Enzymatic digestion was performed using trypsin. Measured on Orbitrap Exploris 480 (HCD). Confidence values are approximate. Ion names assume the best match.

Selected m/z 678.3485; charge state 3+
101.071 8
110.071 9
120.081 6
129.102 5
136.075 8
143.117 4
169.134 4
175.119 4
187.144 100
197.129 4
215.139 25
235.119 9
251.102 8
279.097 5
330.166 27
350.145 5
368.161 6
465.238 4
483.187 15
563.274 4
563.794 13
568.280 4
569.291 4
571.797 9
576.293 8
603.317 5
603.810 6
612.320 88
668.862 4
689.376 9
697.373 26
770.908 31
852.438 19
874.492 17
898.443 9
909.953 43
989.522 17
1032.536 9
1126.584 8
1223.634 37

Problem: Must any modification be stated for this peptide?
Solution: Nope.

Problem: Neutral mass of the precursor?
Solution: The calculation (m/z − 1.00728) × 3 returns 2032.024 Da.

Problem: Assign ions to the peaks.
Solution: 175.119 [y1]; 576.293 [y5]; 689.376 [y6]; 874.492 [y8]; 989.522 [y9]; 1126.584 [y10]; 563.794 [y10++]; 1223.634 [y11]; 612.320 [y11++]; 668.862 [y12++]; 697.373 [y13++]; 770.908 [y14++]; 852.438 [y15++]; 909.953 [y16++]; 215.139 [b2]; 330.166 [b3]; 603.317 [y11-H2O++]; 603.810 [y11-NH3++]; 197.129 [b2-H2O]; 187.144 [a2]; 235.119 [int PH]; 251.102 [int DY-CO]; 279.097 [int DY]; 350.145 [int PHD]; 368.161 [int YFG]; 483.187 [int DYFG]; 110.071 [imm H]; 120.081 [imm F]; 136.075 [imm Y]

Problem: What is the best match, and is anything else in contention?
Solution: TLDYFGLPHDGKIANLCR
Confidence in the match: confident, 99%
Alternative assignments: none found

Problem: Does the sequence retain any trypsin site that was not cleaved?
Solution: Yes, 1; the enzyme did not cut after K12.

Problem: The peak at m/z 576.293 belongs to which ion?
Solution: For m/z 576.293, the assignment is y5: the last 5 residues (ANLCR), charge 1+.